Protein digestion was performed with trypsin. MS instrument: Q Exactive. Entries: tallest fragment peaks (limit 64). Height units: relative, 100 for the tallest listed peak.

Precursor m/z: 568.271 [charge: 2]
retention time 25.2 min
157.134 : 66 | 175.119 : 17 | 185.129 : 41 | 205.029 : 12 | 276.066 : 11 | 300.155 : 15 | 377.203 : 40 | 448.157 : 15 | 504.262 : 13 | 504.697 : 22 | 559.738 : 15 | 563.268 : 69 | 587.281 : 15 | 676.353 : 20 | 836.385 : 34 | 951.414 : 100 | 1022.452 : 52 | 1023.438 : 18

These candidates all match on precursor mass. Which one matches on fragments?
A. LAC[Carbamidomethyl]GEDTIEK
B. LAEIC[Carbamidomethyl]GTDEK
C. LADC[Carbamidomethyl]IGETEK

Selected: C, LADC[Carbamidomethyl]IGETEK.

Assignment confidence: almost certain, 99%
Labelled peaks: y3 = 377.203, y5 = 563.268, y6 = 676.353, y7 = 836.385, y8 = 951.414, y9 = 1022.452, b2 = 185.129, b3 = 300.155, a2 = 157.134, int DC[Carbamidomethyl] = 276.066